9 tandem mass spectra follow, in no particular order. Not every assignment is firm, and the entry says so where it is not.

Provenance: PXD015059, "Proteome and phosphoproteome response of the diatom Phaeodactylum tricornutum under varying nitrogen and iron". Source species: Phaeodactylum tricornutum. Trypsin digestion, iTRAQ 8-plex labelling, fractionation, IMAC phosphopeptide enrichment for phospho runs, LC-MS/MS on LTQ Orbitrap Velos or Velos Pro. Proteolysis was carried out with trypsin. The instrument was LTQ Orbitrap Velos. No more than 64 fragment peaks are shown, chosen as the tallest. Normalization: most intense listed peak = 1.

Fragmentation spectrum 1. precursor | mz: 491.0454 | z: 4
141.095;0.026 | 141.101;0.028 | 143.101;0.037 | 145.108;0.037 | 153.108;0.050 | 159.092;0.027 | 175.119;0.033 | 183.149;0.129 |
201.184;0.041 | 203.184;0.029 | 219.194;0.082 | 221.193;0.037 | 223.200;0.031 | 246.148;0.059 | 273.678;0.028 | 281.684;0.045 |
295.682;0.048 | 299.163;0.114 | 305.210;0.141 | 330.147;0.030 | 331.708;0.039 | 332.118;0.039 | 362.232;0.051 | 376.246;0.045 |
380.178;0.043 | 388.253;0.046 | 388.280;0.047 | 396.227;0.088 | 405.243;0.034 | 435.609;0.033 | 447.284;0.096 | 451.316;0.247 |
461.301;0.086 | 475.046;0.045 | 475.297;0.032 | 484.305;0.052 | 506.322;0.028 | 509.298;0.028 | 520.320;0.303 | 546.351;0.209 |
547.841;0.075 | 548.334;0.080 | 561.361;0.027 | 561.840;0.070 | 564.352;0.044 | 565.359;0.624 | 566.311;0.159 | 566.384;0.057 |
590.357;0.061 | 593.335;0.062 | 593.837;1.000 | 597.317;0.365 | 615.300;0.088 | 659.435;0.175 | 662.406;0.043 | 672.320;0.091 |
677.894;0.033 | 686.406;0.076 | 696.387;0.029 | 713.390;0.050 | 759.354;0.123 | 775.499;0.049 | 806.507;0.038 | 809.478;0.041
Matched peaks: 451.316 y_1, 565.359 y_2, 775.499 y_4, 388.253 y_4 2+, 686.406 y_9 2+, 590.357 b_2, 520.320 b_6 2+, 593.837 b_7 2+, 548.334 y_2-NH3, 677.894 y_9-NH3 2+, 475.046 precursor-CH4SO 4+, 597.317 internal PRPVM[Oxidation], 159.092 Imm-W, 305.210 cleaved tag, 475.297 precursor-CH4SO 4+ isotope
Putative peptide: [iTRAQ8plex]-WVPRPVM[Oxidation]PLNK[iTRAQ8plex]
Certainty: 0.75
Precursor neutral mass: 1960.152 Da

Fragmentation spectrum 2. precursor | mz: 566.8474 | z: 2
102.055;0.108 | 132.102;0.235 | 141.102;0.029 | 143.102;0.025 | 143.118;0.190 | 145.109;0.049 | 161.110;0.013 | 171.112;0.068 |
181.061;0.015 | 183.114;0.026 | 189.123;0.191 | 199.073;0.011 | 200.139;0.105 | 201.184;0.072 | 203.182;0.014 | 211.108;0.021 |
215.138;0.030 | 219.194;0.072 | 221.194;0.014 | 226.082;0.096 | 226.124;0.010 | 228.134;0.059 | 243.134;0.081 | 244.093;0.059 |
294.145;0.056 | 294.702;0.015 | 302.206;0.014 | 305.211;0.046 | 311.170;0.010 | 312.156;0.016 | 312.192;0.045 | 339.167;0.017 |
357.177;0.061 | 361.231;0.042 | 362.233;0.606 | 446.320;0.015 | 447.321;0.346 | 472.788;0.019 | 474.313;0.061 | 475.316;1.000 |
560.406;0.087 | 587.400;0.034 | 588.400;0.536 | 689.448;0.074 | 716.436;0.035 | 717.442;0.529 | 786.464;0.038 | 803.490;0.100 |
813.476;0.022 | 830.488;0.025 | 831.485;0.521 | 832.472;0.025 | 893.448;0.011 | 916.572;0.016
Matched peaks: 132.102 y_1, 189.123 y_2, 302.206 y_3, 362.233 b_1, 475.316 b_2, 588.400 b_3, 717.442 b_4, 831.485 b_5, 171.112 y_2-H2O, 813.476 b_5-H2O, 447.321 a_2, 560.406 a_3, 689.448 a_4, 803.490 a_5, 200.139 internal NL-CO, 215.138 internal LE-CO, 226.082 internal EN-H2O, 228.134 internal NL, 243.134 internal LE, 244.093 internal EN, 339.167 internal LEN-H2O, 357.177 internal LEN, 102.055 Imm-E, 305.211 cleaved tag
Putative peptide: [iTRAQ8plex]-GILENLGL
Certainty: 0.95
Formula: C44[13C]7H89N12[15N]O15
Precursor error: -0.3 ppm
Cleavages seen: 7 of 7
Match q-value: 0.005
Source protein: Protein fucoxanthin chlorophyll a/c protein (Lhcx2, B7FR60)
Precursor neutral mass: 1131.680 Da

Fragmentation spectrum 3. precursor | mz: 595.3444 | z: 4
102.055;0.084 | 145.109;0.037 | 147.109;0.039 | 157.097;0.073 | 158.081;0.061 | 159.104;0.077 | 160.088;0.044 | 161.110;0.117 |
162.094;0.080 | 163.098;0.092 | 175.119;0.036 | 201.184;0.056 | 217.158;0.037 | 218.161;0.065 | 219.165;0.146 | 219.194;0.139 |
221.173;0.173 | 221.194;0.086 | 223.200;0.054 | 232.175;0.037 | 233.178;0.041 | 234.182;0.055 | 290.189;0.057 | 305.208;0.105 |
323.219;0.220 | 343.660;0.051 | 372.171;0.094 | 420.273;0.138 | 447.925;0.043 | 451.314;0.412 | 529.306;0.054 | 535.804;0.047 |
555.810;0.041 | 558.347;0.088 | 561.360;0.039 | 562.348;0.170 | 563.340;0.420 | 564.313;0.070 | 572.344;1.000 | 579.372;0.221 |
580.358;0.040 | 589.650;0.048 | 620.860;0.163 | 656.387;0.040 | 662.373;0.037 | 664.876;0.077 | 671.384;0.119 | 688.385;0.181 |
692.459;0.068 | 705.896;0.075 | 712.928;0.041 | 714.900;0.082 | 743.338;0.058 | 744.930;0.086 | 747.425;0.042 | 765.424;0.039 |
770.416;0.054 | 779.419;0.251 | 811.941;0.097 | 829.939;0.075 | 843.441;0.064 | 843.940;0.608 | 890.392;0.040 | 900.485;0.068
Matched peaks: 451.314 y_1, 579.372 y_2, 290.189 y_2 2+, 692.459 y_3, 535.804 b_4 2+, 564.313 b_5 2+, 620.860 b_6 2+, 671.384 b_7 2+, 714.900 b_8 2+, 779.419 b_9 2+, 843.940 b_10 2+, 900.485 b_11 2+, 561.360 y_2-H2O, 562.348 y_2-NH3, 555.810 b_5-NH3 2+, 662.373 b_7-H2O 2+, 705.896 b_8-H2O 2+, 770.416 b_9-H2O 2+, 102.055 Imm-E, 305.208 cleaved tag
Putative peptide: [iTRAQ8plex]-DK[iTRAQ8plex]M[Oxidation]AGLTSEELQK[iTRAQ8plex]
Certainty: 0.90
Formula: C81[13C]21H176N25[15N]3O33S
Precursor error: +8.1 ppm
Cleavages seen: 9 of 12
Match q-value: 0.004
Source protein: Uncharacterized protein (PTTT1_LOCUS52347, A0A8J9X7C9)
Precursor neutral mass: 2377.348 Da

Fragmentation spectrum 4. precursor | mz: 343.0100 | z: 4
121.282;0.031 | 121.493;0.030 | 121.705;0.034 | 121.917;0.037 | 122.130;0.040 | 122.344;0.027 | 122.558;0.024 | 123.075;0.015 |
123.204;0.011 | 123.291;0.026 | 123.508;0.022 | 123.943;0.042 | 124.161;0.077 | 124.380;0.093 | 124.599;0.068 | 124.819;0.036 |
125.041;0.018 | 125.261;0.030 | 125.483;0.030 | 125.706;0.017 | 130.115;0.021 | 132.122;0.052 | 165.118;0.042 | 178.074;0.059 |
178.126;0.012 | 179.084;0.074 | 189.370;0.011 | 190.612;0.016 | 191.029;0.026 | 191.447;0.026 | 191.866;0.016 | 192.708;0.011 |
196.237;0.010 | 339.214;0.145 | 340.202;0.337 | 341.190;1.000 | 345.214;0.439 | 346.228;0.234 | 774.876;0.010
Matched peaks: none
Putative peptide: none found
Precursor neutral mass: 1368.011 Da

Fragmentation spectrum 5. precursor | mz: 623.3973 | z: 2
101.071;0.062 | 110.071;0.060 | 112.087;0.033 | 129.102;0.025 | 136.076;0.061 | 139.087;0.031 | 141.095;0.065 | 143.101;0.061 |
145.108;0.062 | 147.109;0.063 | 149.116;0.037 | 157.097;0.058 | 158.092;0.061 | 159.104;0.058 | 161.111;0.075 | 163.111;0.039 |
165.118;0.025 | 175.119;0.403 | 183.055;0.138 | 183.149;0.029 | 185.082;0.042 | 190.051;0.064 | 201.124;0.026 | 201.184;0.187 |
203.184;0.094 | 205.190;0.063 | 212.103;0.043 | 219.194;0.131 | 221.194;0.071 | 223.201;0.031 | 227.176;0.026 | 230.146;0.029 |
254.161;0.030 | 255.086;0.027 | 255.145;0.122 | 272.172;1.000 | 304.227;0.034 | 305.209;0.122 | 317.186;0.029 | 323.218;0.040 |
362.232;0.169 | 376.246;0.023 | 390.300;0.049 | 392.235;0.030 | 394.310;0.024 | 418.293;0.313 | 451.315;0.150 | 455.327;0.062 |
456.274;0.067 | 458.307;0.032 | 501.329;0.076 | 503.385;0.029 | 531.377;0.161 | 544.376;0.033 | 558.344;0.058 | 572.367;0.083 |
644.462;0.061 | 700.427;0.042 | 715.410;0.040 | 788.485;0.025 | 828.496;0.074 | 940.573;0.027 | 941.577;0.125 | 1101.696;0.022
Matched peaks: 175.119 y_1, 458.307 y_4, 715.410 y_6, 828.496 y_7, 418.293 b_1, 531.377 b_2, 788.485 b_4, 158.092 y_1-NH3, 390.300 a_1, 503.385 a_2, 101.071 Imm-Q, 112.087 Imm-R-NH3
Putative peptide: [iTRAQ8plex]-LLQELVAR
Certainty: 0.45
Precursor neutral mass: 1244.780 Da

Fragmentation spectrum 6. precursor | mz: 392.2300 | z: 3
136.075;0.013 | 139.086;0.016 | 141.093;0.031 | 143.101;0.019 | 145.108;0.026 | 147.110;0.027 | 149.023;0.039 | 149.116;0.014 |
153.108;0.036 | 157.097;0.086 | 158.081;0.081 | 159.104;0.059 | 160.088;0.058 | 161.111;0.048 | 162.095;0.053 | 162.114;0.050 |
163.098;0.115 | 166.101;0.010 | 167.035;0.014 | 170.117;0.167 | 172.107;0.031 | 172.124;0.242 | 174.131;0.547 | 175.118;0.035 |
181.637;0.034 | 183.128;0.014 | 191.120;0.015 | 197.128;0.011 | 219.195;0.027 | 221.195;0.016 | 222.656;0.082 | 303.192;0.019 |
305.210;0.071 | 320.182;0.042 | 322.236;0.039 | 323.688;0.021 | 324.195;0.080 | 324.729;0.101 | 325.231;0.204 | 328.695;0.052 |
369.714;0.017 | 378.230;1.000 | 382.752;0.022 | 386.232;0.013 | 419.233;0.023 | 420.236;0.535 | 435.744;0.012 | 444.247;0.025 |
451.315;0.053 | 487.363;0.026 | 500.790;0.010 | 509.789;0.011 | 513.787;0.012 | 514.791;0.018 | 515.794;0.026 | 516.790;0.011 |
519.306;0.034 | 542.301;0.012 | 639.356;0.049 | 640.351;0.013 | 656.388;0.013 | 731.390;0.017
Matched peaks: 175.118 y_1, 222.656 y_3 2+, 656.388 y_5, 328.695 y_5 2+, 378.230 y_6 2+, 420.236 b_1, 519.306 b_2, 731.390 b_4, 444.247 b_5 2+, 500.790 b_6 2+, 542.301 y_4-NH3, 639.356 y_5-NH3, 320.182 y_5-NH3 2+, 369.714 y_6-NH3 2+, 386.232 precursor-H2O 3+, 197.128 internal VP, 305.210 cleaved tag
Putative peptide: [iTRAQ8plex]-DVPDRLR
Certainty: 0.50
Precursor neutral mass: 1173.668 Da

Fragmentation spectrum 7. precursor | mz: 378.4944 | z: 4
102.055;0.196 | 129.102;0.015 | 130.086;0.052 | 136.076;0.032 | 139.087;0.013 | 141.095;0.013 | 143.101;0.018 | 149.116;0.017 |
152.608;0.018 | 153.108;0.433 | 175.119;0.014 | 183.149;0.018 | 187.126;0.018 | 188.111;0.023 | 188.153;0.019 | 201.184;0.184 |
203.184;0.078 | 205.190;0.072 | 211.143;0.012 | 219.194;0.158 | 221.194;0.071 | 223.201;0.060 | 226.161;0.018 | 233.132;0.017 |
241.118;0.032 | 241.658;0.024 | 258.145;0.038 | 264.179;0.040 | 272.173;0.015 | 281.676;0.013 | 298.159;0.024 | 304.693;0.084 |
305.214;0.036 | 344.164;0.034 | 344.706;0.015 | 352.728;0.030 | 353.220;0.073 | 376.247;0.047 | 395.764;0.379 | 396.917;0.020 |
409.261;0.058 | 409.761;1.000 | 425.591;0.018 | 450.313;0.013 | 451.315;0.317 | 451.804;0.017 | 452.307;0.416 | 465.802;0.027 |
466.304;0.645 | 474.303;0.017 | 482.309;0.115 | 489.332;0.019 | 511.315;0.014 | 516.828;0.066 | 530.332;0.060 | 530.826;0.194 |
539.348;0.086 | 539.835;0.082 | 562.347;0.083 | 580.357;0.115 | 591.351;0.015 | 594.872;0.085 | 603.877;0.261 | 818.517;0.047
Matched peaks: 451.315 y_1, 226.161 y_1 2+, 580.357 y_2, 304.693 b_2 2+, 353.220 b_3 2+, 818.517 b_4, 409.761 b_4 2+, 466.304 b_5 2+, 530.826 b_6 2+, 562.347 y_2-H2O, 281.676 y_2-H2O 2+, 591.351 b_2-NH3, 344.706 b_3-NH3 2+, 183.149 internal PL-CO, 211.143 internal PL, 102.055 Imm-E
Putative peptide: [iTRAQ8plex]-FRPLLEK[iTRAQ8plex]
Certainty: 0.85
Formula: C57[13C]14H119N17[15N]2O16
Precursor error: -0.5 ppm
Cleavages seen: 5 of 6
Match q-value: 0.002
Source protein: Methyltransferase domain-containing protein (PTTT1_LOCUS3996, A0A8J9X2X1)
Precursor neutral mass: 1509.948 Da

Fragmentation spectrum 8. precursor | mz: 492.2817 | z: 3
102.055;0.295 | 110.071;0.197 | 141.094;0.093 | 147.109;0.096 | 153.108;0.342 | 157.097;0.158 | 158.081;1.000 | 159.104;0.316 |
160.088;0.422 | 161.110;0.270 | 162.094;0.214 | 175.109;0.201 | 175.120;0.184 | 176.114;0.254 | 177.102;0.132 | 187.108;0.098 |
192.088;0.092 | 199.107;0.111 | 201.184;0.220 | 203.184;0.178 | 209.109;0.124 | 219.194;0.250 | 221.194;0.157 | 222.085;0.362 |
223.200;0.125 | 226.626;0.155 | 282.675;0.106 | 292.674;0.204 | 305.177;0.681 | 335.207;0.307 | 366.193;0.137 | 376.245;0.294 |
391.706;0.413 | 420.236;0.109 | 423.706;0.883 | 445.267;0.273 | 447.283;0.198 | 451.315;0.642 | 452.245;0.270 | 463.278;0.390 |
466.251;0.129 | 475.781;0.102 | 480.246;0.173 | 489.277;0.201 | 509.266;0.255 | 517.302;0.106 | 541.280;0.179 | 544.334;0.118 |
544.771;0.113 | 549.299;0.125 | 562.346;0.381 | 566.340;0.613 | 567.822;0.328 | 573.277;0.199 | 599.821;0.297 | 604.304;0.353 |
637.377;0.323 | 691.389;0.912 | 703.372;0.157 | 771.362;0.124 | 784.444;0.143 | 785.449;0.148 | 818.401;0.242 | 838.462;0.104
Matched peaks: 451.315 y_1, 566.340 y_2, 637.377 y_3, 784.444 y_4, 376.245 b_1, 463.278 b_2, 562.346 b_3, 691.389 b_4, 838.462 b_5, 445.267 b_2-H2O, 544.334 b_3-H2O, 102.055 Imm-E
Putative peptide: [iTRAQ8plex]-ASVEFADK[iTRAQ8plex]
Certainty: 0.98
Formula: C52[13C]14H107N15[15N]2O20
Precursor error: -3.8 ppm
Cleavages seen: 7 of 7
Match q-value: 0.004
Source protein: Transketolase-like pyrimidine-binding domain-containing protein (PTTT1_LOCUS10508, A0A8J9SH34)
Precursor neutral mass: 1473.823 Da

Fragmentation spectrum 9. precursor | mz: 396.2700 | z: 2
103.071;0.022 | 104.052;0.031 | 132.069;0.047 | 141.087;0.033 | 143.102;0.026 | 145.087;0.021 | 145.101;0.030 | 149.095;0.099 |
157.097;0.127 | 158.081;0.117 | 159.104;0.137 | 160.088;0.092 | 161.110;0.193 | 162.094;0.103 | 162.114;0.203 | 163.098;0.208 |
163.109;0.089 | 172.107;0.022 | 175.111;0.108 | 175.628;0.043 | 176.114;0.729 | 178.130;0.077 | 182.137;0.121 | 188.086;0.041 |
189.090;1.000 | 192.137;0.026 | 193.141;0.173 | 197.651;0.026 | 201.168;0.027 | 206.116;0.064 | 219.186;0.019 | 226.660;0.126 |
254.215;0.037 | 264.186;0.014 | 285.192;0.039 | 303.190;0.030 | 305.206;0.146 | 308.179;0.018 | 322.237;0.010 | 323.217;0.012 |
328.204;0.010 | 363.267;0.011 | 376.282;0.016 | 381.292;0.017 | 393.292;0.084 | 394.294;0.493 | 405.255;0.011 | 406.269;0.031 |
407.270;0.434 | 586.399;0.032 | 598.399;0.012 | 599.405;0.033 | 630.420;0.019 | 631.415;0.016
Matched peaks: none
Putative peptide: unassigned
Precursor neutral mass: 790.525 Da